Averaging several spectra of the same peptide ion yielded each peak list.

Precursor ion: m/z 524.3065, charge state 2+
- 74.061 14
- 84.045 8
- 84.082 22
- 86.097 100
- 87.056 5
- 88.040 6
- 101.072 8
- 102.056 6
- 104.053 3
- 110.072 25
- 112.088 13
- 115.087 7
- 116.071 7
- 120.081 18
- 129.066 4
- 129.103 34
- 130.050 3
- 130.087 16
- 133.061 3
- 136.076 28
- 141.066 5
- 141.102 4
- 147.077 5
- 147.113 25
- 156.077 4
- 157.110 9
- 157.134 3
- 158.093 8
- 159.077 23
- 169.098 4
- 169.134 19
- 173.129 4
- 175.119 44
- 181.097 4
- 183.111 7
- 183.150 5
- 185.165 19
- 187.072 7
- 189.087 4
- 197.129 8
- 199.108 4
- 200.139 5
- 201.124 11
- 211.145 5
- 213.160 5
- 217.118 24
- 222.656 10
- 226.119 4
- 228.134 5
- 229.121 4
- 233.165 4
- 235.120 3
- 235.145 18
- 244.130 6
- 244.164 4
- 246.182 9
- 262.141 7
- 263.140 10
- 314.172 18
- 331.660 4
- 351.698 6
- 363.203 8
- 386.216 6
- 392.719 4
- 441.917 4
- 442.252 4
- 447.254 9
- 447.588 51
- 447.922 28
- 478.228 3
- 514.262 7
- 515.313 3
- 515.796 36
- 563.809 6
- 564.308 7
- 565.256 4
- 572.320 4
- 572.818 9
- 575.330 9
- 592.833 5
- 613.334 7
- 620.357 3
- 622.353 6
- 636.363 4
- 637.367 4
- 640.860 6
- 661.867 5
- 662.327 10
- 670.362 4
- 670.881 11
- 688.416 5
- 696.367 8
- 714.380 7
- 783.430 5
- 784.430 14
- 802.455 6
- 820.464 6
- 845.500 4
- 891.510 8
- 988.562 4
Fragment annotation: 86.097 -> immonium L/I | 87.056 -> immonium N | 112.088 -> immonium R-NH3 | 120.081 -> immonium F | 157.110 -> y1-H2O+ | 158.093 -> y1-NH3+ | 175.119 -> y1+ | 392.719 -> b7-H2O++ | 515.313 -> parent-H2O++ | 515.796 -> parent-NH3++ | 575.330 -> b5+ | 620.357 -> y5+ | 688.416 -> b6+ | 784.430 -> b7-H2O+ | 802.455 -> b7+ | 820.464 -> y7+ | 891.510 -> y8+
Likeliest peptide: RASLFINAR (99%)
Calculated mass: 1046.5985 Da
Protein's organism: Escherichia coli
Residues whose order the peaks leave open: S3-L4

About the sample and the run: The sample derives from Escherichia coli. Method used for fragmentation: HCD.